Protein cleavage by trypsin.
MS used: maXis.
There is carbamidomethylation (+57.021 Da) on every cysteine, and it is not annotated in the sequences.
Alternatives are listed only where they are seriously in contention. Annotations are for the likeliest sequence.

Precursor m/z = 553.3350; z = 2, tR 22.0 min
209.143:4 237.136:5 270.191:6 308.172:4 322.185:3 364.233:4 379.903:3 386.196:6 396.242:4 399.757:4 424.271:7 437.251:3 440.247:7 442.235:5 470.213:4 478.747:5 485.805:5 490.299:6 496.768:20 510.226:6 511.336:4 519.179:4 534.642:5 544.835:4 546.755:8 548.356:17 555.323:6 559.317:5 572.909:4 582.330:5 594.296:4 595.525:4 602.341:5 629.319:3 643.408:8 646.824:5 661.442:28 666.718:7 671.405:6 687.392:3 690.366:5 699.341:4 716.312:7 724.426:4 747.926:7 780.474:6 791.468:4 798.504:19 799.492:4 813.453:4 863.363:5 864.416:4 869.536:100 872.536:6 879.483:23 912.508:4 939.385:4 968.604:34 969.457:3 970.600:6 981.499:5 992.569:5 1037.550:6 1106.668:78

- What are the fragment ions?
  y4 = 548.356 | y5 +L = 661.442 | y6 +H = 798.504 | y6 2+ = 399.757 | y7 +A = 869.536 | y8 +V = 968.604 | b2 +HV = 237.136 | b3 +A = 308.172 | b6 +HLL = 671.405 | y2-H2O = 270.191 | a2 = 209.143 | a6 = 643.408 | int(HLL) = 364.233

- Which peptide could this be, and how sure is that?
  {"HVAHLLFLR": 0.99}

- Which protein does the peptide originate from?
  Alpha-1-acid glycoprotein 2 (ORM2, P19652), residues 115 to 123.

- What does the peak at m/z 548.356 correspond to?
  The ion observed at m/z 548.356 is y4. It represents the last 4 residues (LFLR), charge 1+.

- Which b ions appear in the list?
  b2, b3 and b6.